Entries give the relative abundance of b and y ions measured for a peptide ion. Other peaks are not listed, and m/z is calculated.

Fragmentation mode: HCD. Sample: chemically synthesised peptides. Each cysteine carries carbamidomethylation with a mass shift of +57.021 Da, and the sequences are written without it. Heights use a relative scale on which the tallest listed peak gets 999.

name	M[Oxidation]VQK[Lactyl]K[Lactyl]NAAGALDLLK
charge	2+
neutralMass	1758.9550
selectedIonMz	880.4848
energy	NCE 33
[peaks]
[985.568, 999] [y10] [1185.684, 880] [y11] [375.170, 726] [b3] [729.451, 608] [y7] [800.488, 542] [y8]
[1385.800, 474] [y12] [871.525, 443] [y9] [247.111, 378] [b2] [488.308, 319] [y4] [575.286, 312] [b4]
[373.281, 280] [y3] [260.197, 268] [y2] [601.392, 230] [y5] [147.113, 205] [y1] [672.429, 154] [y6]
[1513.858, 107] [y13] [775.402, 99] [b5] [544.774, 89] [b9 2+] [960.482, 81] [b7]

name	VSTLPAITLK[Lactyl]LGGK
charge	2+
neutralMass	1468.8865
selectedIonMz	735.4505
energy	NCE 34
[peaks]
[1069.662, 999] [y10] [788.488, 224] [y7] [901.572, 151] [y8] [535.334, 135] [y10 2+] [574.356, 135] [y5]
[288.155, 131] [b3] [972.609, 121] [y9] [687.440, 89] [y6] [374.240, 76] [y4] [261.156, 72] [y3]
[187.108, 50] [b2] [1182.746, 34] [y11] [147.113, 33] [y1] [204.134, 18] [y2] [1283.793, 18] [y12]
[1370.825, 15] [y13] [591.876, 14] [y11 2+] [401.239, 13] [b4] [633.887, 6] [b12 2+] [451.289, 5] [y8 2+]

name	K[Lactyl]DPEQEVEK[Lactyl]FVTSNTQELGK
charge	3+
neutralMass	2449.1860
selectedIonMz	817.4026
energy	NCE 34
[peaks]
[977.490, 999] [y9] [542.246, 851] [b4] [876.442, 683] [y8] [1027.458, 676] [b8] [316.150, 663] [b2]
[147.113, 582] [y1] [799.347, 455] [b6] [204.134, 452] [y2] [1076.558, 447] [y10] [898.415, 440] [b7]
[317.218, 224] [y3]

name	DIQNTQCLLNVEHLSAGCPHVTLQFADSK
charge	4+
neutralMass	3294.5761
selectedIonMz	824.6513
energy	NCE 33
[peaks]
[234.145, 999] [y2] [909.468, 873] [y8] [229.118, 619] [b2] [1008.536, 585] [y9] [934.460, 481] [y17 2+]
[1242.648, 396] [y11] [809.388, 381] [y15 2+] [1105.537, 381] [y20 2+] [998.981, 364] [y18 2+] [357.177, 354] [b3]
[147.113, 330] [y1] [1162.079, 309] [y21 2+] [866.093, 304] [y23 3+] [621.828, 303] [y11 2+] [567.277, 299] [y5]
[1299.636, 294] [b11] [865.930, 270] [y16 2+] [349.172, 234] [y3] [1298.636, 218] [y23 2+] [775.055, 207] [y21 3+]
[1617.769, 202] [y15] [1218.621, 200] [y22 2+] [942.462, 197] [y25 3+] [420.209, 189] [y4] [695.336, 189] [y6]
[808.420, 181] [y7] [1048.515, 180] [y19 2+] [1459.700, 178] [y13] [623.309, 169] [y17 3+] [765.872, 147] [y14 2+]
[730.354, 141] [y13 2+] [572.267, 134] [b5] [812.750, 126] [y22 3+] [737.360, 119] [y20 3+] [1145.595, 112] [y10]
[980.476, 98] [y26 3+] [471.220, 92] [b4] [959.465, 86] [b25 3+] [573.301, 75] [y10 2+] [1730.853, 68] [y16]
[1402.678, 67] [y12] [666.323, 64] [y18 3+] [1530.737, 61] [y14] [1531.727, 60] [b27 2+] [1200.568, 56] [b10]
[883.431, 42] [b15 2+] [701.843, 38] [y12 2+] [1144.531, 32] [b20 2+] [796.379, 29] [b21 3+] [700.326, 28] [b6]

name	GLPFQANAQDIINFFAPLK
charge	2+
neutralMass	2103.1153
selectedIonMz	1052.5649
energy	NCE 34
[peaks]
[357.250, 999] [y3] [147.113, 542] [y1] [428.287, 524] [y4] [836.466, 309] [y7] [575.355, 223] [y5]
[260.197, 182] [y2] [268.166, 146] [b3] [1376.757, 140] [y12] [949.551, 138] [y8] [1177.662, 125] [y10]
[1490.800, 123] [y13] [722.424, 122] [y6] [1062.635, 121] [y9] [1561.837, 97] [y14] [1305.720, 73] [y11]
[171.113, 65] [b2] [614.330, 64] [b6]

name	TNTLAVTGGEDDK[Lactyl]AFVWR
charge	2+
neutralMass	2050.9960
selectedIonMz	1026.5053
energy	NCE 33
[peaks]
[1452.675, 999] [y12] [1351.628, 624] [y11] [1551.744, 433] [y13] [1622.781, 336] [y14] [216.098, 294] [b2]
[878.488, 282] [y6] [317.146, 278] [b3] [1294.606, 204] [y10] [993.515, 178] [y7] [361.198, 163] [y2]
[175.119, 153] [y1] [1108.542, 130] [y8] [501.267, 113] [b5] [607.335, 92] [y4] [460.267, 92] [y3]
[678.372, 88] [y5] [1237.585, 63] [y9] [430.230, 61] [b4] [1735.865, 41] [y15] [1836.913, 26] [y16]
[600.335, 25] [b6]

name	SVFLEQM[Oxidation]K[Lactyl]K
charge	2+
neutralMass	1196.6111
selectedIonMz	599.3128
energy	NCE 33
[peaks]
[751.365, 999] [y5] [1011.518, 697] [y7] [187.108, 675] [b2] [864.450, 669] [y6] [334.176, 409] [b3]
[622.323, 296] [y4] [347.229, 258] [y2] [494.264, 257] [y3] [147.113, 177] [y1] [506.263, 95] [y7 2+]
[432.728, 70] [y6 2+] [447.260, 17] [b4]